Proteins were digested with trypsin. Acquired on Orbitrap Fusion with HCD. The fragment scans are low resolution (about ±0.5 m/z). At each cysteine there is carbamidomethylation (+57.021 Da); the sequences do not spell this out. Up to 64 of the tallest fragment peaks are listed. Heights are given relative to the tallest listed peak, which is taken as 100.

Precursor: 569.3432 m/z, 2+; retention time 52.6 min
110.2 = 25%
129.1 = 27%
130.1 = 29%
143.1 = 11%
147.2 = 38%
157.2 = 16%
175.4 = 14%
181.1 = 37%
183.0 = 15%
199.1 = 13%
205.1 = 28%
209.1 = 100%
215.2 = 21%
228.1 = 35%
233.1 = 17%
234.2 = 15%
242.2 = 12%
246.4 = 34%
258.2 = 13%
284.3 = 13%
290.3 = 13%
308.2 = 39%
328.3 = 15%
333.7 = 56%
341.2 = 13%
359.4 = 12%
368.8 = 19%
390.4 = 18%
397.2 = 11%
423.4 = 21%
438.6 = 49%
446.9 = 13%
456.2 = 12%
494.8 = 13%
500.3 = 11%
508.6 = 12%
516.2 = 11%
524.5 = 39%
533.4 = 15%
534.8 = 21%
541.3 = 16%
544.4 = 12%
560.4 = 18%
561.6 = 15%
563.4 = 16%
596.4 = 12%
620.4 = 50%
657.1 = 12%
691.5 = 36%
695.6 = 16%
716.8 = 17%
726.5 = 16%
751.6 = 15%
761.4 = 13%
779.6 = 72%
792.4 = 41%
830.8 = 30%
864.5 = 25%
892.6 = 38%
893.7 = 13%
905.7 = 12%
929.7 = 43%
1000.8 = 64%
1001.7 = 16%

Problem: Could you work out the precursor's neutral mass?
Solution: First m/z − 1.00728, then × 2: 1136.672 Da.

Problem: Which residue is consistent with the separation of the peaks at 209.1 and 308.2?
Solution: Here the gap is 99.1, a match for valine (V) with its residue mass of 99.1.

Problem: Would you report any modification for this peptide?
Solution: No.

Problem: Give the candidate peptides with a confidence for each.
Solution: HAVNFPIIVK
Confidence in the match: very high

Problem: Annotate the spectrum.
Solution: y1 at 147.2 | y2 at 246.4 | y3 at 359.4 | y6 at 716.8 | y7 at 830.8 | y8 at 929.7 | y9 at 1000.8 | b2 at 209.1 | b3 at 308.2 | b7 at 779.6 | b8 at 892.6 | b3-H2O at 290.3 | b7-H2O at 761.4 | a2 at 181.1 | prec-H2O++ at 560.4 | b8 iso1 at 893.7 | y9 iso1 at 1001.7

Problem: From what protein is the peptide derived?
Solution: Efflux pump membrane transporter (KEC54_18315, A0AAX3WC17), residues 228 to 237 (other genes whose proteins hold it: 1).

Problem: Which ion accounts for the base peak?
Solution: The signal at m/z 209.1 corresponds to b2, namely the first 2 residues (HA), charge 1+.

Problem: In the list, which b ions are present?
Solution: b2, b3, b7 and b8.

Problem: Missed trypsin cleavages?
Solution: Missed sites: 0.